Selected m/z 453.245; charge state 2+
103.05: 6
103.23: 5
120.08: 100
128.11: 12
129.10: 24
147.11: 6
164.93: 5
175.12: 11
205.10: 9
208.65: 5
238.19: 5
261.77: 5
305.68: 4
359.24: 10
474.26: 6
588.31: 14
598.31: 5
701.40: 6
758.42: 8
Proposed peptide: FGLNDLAR
Confidence: firm, 99%
Mods: none
Formula: C40H64N12O12
Calculated mass: 904.4767 Da
Cleavages seen: 6 of 7
Taxon: Cupriavidus necator
Neutral mass: 904.475 Da
Residues the ladder does not order: L6-A7
Peak labels:
ion	m/z
imm F	120.08
y5	588.31
y1	175.12
y3	359.24
b2	205.10
y7	758.42
y6	701.40
y4	474.26

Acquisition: Organism of origin: Cupriavidus necator H16. Experimental condition: strain: Re2058/pCB113 (derived from H16); material: promoter pull-down eluate from crude protein extract; medium: mineral salts medium with canola oil and urea; treatment: promoter DNA pull-down. Digestion enzyme: trypsin. These spectra were measured on Q Exactive HF. Fragment m/z values are singly charged equivalents where a charge could be assigned, and as recorded otherwise.